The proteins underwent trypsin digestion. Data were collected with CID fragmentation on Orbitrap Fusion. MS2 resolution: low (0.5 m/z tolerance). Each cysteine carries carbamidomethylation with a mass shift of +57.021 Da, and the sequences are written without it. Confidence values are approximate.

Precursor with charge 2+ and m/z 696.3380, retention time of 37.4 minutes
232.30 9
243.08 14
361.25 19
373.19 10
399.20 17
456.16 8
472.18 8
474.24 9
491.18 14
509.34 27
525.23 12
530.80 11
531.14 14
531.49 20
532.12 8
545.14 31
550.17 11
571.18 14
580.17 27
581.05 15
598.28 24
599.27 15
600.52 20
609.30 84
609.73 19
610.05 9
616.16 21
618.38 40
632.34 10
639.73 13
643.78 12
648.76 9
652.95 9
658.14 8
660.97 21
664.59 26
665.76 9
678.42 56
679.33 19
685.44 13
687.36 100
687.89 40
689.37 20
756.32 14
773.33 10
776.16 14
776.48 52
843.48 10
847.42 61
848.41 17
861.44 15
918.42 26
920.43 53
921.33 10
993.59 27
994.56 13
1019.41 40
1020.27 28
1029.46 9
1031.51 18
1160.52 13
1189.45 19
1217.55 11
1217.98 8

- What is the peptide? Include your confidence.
  - SSPTTAASASGIEGR [0.99]

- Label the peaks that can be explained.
  - 232.30: y_2
- 361.25: y_3
- 373.19: b_4
- 456.16: b_5-H2O
- 474.24: b_5 or y_4
- 531.49: y_5
- 545.14: b_6
- 598.28: b_7-H2O
- 609.30: y_13++
- 616.16: b_7
- 618.38: y_6
- 652.95: y_14++
- 685.44: b_8-H2O
- 687.36: precursor-H2O++
- 689.37: y_7
- 756.32: b_9-H2O
- 776.48: y_8
- 843.48: b_10-H2O
- 847.42: y_9
- 848.41: y_9 M+1
- 861.44: b_10
- 918.42: y_10 or b_11
- 1019.41: y_11
- 1020.27: y_11 M+1
- 1031.51: b_12
- 1160.52: b_13
- 1217.55: y_13 or b_14

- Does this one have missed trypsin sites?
  None were missed.

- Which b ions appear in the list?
  b4, b6, b7, b10, b12 and b13.